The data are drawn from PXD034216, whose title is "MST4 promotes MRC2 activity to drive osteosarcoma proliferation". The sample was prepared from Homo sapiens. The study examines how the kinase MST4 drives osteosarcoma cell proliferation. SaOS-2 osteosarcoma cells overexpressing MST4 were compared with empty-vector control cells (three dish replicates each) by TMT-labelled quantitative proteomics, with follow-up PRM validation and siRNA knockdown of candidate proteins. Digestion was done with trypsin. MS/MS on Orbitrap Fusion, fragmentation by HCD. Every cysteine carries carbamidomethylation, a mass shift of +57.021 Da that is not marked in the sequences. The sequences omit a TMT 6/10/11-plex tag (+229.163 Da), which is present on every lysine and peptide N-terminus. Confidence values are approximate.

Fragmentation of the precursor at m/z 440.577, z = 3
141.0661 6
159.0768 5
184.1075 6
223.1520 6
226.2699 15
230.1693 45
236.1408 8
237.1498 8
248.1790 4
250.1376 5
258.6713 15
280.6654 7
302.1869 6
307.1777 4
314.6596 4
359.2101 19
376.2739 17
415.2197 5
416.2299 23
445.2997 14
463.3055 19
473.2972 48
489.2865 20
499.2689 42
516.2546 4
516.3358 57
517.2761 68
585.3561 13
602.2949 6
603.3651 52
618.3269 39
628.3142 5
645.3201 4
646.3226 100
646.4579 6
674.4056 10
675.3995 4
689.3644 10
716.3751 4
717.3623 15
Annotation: 376.2739 (y1), 445.2997 (y2), 223.1520 (y2^2), 516.3358 (y3), 258.6713 (y3^2), 603.3651 (y4), 302.1869 (y4^2), 674.4056 (y5), 359.2101 (b1), 416.2299 (b2), 517.2761 (b3), 646.3226 (b4), 717.3623 (b5), 585.3561 (y4-H2O), 499.2689 (b3-H2O), 628.3142 (b4-H2O), 489.2865 (a3), 618.3269 (a4), 689.3644 (a5), 141.0661 (internal-AS(-h2o)), 159.0768 (internal-GT), 230.1693 (cleaved tag)
Sequences that fit:
  EGTEASAS(-h2o)K [85%]
  anything else [15%]
Modified residues: dehydration on S8; Chemical formula: C50[13C]8H96N12[15N]2O20; Calculated mass: 1318.7134 Da; Matched intensity: 78%; Bonds covered: 8 of 8; Protein: Signal peptide peptidase (HM13, Q8TCT9); Organism: Homo sapiens; Measured neutral mass: 1318.709 Da; Order taken from the database: none